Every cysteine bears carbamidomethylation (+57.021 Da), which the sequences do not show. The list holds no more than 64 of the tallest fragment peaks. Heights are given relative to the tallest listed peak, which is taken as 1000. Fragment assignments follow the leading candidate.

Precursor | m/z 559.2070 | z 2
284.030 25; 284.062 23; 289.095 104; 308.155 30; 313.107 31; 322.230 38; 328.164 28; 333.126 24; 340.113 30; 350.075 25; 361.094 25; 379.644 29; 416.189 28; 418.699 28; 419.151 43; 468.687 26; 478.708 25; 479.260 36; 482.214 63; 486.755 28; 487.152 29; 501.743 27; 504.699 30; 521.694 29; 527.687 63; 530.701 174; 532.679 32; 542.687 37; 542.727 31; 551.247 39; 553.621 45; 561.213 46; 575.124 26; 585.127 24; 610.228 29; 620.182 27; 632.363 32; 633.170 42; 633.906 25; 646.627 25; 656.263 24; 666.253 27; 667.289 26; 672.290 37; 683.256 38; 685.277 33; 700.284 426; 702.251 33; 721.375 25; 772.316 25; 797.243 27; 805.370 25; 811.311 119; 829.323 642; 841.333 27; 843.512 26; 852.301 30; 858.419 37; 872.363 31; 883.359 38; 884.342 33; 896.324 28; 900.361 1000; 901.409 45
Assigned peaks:
  482.214 y3
  700.284 y4
  829.323 y5
  900.361 y6
  530.701 y7++
  289.095 b3
  683.256 y4-NH3
  811.311 y5-H2O
  521.694 y7-H2O++
  419.151 int. AEW[+31.9898]
Matches:
1. GCAEW[+31.9898]CFR | 0.90
PTMs: dioxidation on W5; Chemical formula: C46H64N14O15S2; Monoisotopic mass: 1116.4117 Da; Precursor error: -11.0 ppm; Intensity explained: 61%; Bond coverage: 5 of 7; Neutral mass: 1116.399 Da

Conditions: The proteins were cleaved with trypsin. Run on timsTOF Pro, fragmented with CID.